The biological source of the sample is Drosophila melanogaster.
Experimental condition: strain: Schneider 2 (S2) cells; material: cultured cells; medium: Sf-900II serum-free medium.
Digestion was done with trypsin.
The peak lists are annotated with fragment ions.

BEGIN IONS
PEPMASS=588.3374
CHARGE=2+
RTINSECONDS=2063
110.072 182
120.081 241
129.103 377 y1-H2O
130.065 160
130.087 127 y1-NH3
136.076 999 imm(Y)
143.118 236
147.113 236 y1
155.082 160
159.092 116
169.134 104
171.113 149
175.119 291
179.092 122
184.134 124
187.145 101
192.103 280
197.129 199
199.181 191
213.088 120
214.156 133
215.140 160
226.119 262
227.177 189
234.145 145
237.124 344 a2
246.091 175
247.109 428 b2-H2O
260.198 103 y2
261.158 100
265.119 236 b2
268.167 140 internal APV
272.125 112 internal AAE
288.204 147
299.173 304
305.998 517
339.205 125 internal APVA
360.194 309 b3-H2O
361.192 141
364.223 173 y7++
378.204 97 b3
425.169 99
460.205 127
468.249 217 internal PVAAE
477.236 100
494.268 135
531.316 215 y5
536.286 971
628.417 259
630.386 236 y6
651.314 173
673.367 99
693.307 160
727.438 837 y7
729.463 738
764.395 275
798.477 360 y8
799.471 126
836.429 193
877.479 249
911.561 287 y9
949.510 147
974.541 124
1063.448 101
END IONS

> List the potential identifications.
  YTLAPVAAELK (0.99)

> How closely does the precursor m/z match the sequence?
theoretical_mz=588.3372; error=+0.4 ppm.

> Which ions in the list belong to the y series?
y1, y2, y5, y6, y7, y8 and y9.